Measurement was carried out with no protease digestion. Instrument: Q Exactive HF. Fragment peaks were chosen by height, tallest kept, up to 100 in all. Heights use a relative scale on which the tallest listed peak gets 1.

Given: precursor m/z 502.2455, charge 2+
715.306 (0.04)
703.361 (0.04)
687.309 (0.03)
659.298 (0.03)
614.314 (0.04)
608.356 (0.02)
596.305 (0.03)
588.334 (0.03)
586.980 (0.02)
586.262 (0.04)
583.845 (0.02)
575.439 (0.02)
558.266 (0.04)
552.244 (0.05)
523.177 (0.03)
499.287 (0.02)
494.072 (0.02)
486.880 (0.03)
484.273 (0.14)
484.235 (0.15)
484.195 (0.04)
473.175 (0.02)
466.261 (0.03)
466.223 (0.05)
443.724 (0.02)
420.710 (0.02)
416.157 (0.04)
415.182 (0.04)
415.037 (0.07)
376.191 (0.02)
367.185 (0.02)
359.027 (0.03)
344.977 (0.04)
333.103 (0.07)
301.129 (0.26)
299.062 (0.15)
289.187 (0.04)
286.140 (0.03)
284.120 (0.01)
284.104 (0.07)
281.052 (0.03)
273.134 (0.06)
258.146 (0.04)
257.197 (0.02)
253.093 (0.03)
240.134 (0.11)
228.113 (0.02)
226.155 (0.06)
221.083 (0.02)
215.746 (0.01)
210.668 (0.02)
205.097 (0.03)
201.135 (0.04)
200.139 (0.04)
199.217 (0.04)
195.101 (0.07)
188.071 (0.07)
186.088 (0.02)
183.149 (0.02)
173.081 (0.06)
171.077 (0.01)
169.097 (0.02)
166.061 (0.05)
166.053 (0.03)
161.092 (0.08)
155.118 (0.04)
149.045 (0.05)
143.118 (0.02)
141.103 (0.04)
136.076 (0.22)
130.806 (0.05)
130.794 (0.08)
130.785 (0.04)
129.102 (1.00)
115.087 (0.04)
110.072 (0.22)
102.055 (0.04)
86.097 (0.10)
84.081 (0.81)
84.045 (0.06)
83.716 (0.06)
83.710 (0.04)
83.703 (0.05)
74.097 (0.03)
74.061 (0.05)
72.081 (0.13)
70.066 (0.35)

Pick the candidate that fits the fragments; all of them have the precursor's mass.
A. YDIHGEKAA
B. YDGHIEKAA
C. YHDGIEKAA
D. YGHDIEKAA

Which one? C, YHDGIEKAA. Matching the b and y ions to the spectrum gives 5 for A, 6 for B, 10 for C and 6 for D.

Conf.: near certain, 99%
Peak annotations:
y2 +AA 161.092
y3 +K 289.187
y6 +GIE 588.334
y7 +D 703.361
y8 2+ +H 420.710
b2 +YH 301.129
b3 +D 416.157
b4 +G 473.175
b5 +I 586.262
b6 +E 715.306
a2 273.134
a5 558.266
a6 687.309
imm E-H2O 84.045
imm K-NH3 84.081
imm L/I 86.097
imm E 102.055
imm H 110.072
imm Y 136.076